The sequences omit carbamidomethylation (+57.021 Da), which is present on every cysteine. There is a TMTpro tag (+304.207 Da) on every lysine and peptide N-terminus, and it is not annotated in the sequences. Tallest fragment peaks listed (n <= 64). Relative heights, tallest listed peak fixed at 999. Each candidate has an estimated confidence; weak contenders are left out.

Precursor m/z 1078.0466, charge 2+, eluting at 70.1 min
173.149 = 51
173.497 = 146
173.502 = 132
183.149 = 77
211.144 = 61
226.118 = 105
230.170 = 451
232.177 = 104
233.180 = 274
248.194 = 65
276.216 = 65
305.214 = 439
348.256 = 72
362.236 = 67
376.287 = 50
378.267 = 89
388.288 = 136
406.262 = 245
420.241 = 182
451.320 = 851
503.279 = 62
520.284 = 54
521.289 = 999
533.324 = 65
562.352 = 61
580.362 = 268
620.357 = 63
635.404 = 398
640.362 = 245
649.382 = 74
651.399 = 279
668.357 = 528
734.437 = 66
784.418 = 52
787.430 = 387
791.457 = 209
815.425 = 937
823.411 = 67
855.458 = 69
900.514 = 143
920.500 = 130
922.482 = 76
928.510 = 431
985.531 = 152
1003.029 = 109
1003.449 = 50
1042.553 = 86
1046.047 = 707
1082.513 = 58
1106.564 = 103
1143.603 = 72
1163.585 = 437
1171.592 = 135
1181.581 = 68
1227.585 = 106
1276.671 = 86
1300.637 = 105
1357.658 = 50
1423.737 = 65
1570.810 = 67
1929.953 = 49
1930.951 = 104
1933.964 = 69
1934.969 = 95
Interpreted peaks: {"305.214": "cleaved tag", "378.267": "a1", "406.262": "b1", "451.320": "y1", "503.279": "b2-H2O", "521.289": "b2", "562.352": "y2-H2O", "580.362": "y2", "640.362": "a3", "651.399": "y3", "668.357": "b3", "734.437": "y4-CH4SO", "787.430": "a4", "791.457": "y5-CH4SO", "815.425": "b4", "855.458": "y5", "900.514": "a5", "920.500": "y6-CH4SO", "928.510": "b5", "985.531": "b6", "1042.553": "b7", "1046.047": "precursor-CH4SO²⁺", "1106.564": "y8-CH4SO", "1143.603": "a8", "1163.585": "y9-CH4SO", "1171.592": "b8", "1227.585": "y9", "1276.671": "y10-CH4SO", "1300.637": "b9", "1357.658": "b10", "1423.737": "y11-CH4SO", "1570.810": "y12-CH4SO"}
Best match: TDFFIGGEEGM[Oxidation]AEK
Assignment confidence: almost certain, 99%
Modifications: oxidation on M11; Precursor mass error: -0.6 ppm; Explained intensity: 71%; Protein: Nuclear migration protein nudC (Nudc, Q63525); Residues: 40-53; Taxon: Rattus norvegicus; Neutral mass: 2154.079 Da; Residues whose order the peaks leave open: none

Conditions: Sample from Rattus norvegicus. Sample details: material: whole brain. Digestion of the proteins employed trypsin. Instrument used: Orbitrap Fusion. Fragmentation used: HCD.